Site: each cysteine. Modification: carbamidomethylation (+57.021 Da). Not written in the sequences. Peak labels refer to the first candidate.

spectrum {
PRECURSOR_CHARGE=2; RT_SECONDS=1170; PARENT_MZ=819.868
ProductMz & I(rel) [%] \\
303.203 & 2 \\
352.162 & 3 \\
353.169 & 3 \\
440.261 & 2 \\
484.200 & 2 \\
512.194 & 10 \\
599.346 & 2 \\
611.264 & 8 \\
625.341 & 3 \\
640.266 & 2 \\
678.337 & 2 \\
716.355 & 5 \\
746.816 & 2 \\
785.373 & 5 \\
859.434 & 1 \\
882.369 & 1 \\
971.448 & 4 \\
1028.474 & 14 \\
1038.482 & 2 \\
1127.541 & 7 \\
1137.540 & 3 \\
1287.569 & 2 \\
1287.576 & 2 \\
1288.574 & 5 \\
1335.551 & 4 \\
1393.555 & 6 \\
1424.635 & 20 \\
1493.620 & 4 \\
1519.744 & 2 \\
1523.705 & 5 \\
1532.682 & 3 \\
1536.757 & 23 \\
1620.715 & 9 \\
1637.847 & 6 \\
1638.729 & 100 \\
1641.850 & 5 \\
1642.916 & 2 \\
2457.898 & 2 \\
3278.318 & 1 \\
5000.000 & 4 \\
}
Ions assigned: y3 +GVK (303.20), y4 +H (440.26), y6 +GQ (625.34), y7 +C (785.37), y8 +W (971.45), y9 +G (1028.47), y10 +V (1127.54), y11 +C (1287.57), y12 +H (1424.64), y13 +V (1523.71), b3 +DVH (352.16), b4 +C (512.19), b5 +V (611.26), b12 (1393.56), b13(2+) +V (746.82), a4 (484.20), precursor (1638.73)
Best match: DVHCVGWCGQHGVK
Confidence in the match: 99%
Mods: only the fixed ones
Formula: C69H103N23O20S2
Monoisotopic mass: 1637.7191 Da
Intensity explained: 68%
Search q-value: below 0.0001
Measured neutral mass: 1637.721 Da

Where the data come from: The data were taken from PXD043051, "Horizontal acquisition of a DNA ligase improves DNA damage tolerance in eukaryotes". The material is from Adineta vaga. The sample: material: whole animal soluble protein extract. For digestion, trypsin was used. Instrument = timsTOF Pro.